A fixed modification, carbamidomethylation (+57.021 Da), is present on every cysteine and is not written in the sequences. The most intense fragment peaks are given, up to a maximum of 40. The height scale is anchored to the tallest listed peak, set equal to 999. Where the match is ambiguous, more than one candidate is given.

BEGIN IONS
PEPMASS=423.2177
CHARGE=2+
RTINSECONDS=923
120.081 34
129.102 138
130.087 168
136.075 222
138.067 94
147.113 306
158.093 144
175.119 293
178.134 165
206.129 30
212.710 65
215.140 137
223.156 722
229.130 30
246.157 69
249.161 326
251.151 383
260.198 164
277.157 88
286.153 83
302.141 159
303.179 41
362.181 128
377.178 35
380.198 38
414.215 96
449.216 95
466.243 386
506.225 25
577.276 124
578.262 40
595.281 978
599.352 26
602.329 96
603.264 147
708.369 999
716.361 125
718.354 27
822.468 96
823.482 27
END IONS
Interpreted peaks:
708.37 → y6+
595.28 → y5+
223.16 → a2+
466.24 → y4+
251.15 → b2+
175.12 → y1+
136.08 → imm Y
158.09 → y1-NH3+
362.18 → b3-H2O+
577.28 → y5-H2O+
414.22 → prec-H2O++
449.22 → y4-NH3+
286.15 → y3-NH3+
246.16 → y2+
303.18 → y3+
578.26 → y5-NH3+
380.20 → b3+
229.13 → y2-NH3+
Likeliest peptide: HLEYGAR
ID confidence: 99%
Calculated mass: 844.4192 Da | Error: +2.0 ppm | Share of listed intensity explained: 66% | Bond coverage: 6 of 6 | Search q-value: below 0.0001 | Source protein: Transcriptional regulator, GntR family (BruAb2_0023, Q57A59) | Taxon: Brucella abortus | Measured neutral mass: 844.421 Da | Residues the ladder does not order: none

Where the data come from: The sample analysed here came from Brucella abortus. Digestion was done with trypsin. Instrument for these spectra: Q Exactive.